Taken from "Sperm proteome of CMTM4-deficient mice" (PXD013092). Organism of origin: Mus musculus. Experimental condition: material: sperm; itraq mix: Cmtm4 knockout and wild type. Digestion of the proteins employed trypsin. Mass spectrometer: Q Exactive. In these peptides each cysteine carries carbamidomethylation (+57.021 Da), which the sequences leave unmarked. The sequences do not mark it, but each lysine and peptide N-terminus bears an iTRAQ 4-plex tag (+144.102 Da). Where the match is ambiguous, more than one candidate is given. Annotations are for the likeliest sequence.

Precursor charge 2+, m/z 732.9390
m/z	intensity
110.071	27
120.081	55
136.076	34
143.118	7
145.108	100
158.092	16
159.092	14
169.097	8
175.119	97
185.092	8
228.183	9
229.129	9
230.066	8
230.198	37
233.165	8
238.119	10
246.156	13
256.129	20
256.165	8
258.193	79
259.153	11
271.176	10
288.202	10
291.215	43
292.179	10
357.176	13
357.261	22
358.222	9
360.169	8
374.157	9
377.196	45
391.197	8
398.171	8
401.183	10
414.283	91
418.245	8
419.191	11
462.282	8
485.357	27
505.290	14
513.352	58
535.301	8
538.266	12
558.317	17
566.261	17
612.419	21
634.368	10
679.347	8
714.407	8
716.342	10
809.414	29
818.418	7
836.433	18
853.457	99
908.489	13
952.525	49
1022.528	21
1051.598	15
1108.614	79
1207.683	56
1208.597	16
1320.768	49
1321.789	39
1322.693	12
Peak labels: 120.08: immonium F; 136.08: immonium Y; 145.11: cleaved tag; 158.09: y1-NH3; 169.10: internal PA; 175.12: y1; 230.20: a1; 238.12: internal PAS-H2O; 256.13: internal PAS; 256.17: internal VGV; 258.19: b1; 271.18: y2-NH3; 288.20: y2; 357.26: b2; 398.17: internal SYF; 414.28: b3; 418.25: y3-NH3; 419.19: internal PASY; 485.36: a4; 513.35: b4; 566.26: internal PASYF; 612.42: b5; 679.35: internal PASYFI; 836.43: y7-NH3; 853.46: y7; 952.53: y8; 1051.60: y9; 1108.61: y10; 1207.68: y11
Candidate: LVGVVPASYFIR (prob. 99%)
Calculated monoisotopic mass: 1463.8622 Da | Error: +0.8 ppm | Explained intensity: 66% | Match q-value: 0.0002 | Source protein: Leucine rich repeat containing 74A (Lrrc74a, A0A1Y7VMD6) | Taxon: Mus musculus | Neutral mass: 1463.863 Da